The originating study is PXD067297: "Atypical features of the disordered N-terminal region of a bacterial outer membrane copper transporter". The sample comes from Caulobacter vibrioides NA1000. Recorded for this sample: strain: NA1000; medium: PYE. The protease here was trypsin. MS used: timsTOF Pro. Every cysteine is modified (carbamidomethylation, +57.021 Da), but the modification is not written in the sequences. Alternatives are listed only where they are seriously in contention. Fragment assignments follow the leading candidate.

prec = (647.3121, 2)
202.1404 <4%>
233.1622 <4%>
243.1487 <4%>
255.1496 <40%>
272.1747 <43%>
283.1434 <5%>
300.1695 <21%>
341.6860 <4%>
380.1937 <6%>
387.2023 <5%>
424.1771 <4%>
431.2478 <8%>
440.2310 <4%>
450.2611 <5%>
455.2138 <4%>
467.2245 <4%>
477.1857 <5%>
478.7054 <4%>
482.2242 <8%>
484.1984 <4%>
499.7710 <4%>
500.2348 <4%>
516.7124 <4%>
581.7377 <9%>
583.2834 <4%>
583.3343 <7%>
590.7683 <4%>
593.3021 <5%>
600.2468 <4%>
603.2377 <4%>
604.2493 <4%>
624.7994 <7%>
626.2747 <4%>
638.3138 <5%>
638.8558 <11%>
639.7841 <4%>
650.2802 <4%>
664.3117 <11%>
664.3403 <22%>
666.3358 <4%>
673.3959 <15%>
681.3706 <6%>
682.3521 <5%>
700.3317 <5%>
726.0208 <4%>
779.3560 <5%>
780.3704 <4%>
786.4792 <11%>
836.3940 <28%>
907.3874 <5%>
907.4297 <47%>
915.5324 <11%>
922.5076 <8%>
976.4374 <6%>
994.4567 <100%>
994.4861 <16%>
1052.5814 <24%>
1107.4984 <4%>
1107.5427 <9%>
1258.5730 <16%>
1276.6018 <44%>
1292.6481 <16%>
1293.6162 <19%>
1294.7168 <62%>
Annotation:
272.1747,y2 +PR
593.3021,y5 +YSA
664.3403,y6 +A
779.3560,y7 +D
836.3940,y8 +G
907.4297,y9 +A
994.4567,y10 +S
1107.5427,y11 +L
300.1695,b2 +WL
387.2023,b3 +S
255.1496,y2-NH3
976.4374,y10-H2O
440.2310,b4-H2O
638.3138,precursor-H2O++
1293.6162,precursor
Best hit: WLSAGDAYSAPR
Certainty: 0.99
Lower-ranked matches: -
Modifications: none
Calculated mass: 1292.6149 Da
Precursor error: -4.1 ppm
Cleavages seen: 8 of 11
Protein: Helix-turn-helix DNA-binding protein RodZ (rodZ, A0A0H3C4V7)
Organism: Caulobacter vibrioides
Neutral mass: 1292.610 Da
Residues whose order the peaks leave open: Y8-A10, P11-R12